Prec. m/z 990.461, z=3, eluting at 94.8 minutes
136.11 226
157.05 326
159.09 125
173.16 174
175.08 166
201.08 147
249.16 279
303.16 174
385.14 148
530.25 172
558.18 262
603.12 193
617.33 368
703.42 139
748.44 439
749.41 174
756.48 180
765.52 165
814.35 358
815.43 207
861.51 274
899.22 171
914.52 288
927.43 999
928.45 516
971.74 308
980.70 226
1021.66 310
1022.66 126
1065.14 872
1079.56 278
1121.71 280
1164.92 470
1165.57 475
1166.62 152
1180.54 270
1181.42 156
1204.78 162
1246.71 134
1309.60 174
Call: HSSGNSMLLPSMSVTMETSMIMSNIQR
Confidence in the match: secure, 99%
Lower-ranked matches: n/a
Mods: none
Monoisotopic mass: 2968.3585 Da
Taxon: Mus musculus
Fragment ions:
157.05,b3^2 or y1-H2O
175.08,y1
303.16,y2
530.25,y4
617.33,y5
748.44,y6
749.41,y6 iso1
756.48,b15-H2O^2
765.52,b15^2
814.35,b8
815.43,b8 iso1
861.51,y7
927.43,b9
928.45,b9 iso1
980.70,b19-H2O^2
1021.66,y18^2
1079.56,y9
1180.54,y10
1181.42,y10 iso1
1309.60,y11

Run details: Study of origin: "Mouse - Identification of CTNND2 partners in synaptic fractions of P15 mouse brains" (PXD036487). Material from Mus musculus was analysed. Sample details: strain: Swiss; material: brain synaptic membrane fraction; time: postnatal day 15. Digestion protease: trypsin. Fragmentation by HCD; spectra measured on Orbitrap Fusion. Fragment tolerance: 0.5 m/z.